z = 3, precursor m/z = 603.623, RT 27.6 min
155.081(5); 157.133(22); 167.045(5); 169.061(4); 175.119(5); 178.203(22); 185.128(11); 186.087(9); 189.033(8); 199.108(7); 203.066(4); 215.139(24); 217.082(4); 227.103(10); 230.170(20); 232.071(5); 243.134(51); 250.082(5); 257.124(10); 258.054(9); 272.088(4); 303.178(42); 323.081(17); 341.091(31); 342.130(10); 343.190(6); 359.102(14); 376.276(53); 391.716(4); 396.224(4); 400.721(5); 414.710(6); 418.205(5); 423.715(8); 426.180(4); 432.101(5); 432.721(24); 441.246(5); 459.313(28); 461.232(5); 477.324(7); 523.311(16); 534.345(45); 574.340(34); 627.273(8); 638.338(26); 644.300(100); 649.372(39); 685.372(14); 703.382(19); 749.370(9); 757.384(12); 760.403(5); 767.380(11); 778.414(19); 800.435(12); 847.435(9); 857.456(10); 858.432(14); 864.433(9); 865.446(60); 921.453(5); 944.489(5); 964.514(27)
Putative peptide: ALGQAASDSSGPEDM[+15.9949]K[+229.1629], probability 99%
PTMs: oxidation on M15 and a TMT 6/10/11-plex tag on K16
Calculated monoisotopic mass: 1807.8461 Da
Backbone bonds with an ion: 8 of 15
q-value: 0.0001
From protein: BOS complex subunit NOMO1 (Nomo1, Q6GQT9)
Neutral mass: 1807.847 Da
Peak labels: 376.276 (y1), 574.340 (y3-CH4SO), 459.313 (y2-CH4SO), 638.338 (y3), 432.721 (y5²⁺), 157.133 (a2), 230.170 (intact tag), 703.382 (y4-CH4SO), 523.311 (y2), 800.435 (y5-CH4SO), 185.128 (b2), 767.380 (y4), 857.456 (y6-CH4SO), 749.370 (y4-H2O), 864.433 (y5), 423.715 (y5-H2O²⁺), 441.246 (b5), 400.721 (y5-CH4SO²⁺), 921.453 (y6), 944.489 (y7-CH4SO), 461.232 (y6²⁺)

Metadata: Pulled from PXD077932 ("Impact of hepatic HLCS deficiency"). The sample was obtained from Mus musculus. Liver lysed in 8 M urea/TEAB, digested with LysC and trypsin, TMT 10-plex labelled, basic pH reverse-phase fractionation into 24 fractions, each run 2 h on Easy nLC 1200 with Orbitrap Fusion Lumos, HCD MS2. The sample: run type: fraction series; material: liver; genotype: Hlcs floxed; time: 24 h fasted; tmt mix: eGFP-injected control and iCre-injected Hlcs liver knockout; fraction: 16. enzyme=trypsin. The measurements used Orbitrap Fusion Lumos as the mass spectrometer and HCD for fragmentation.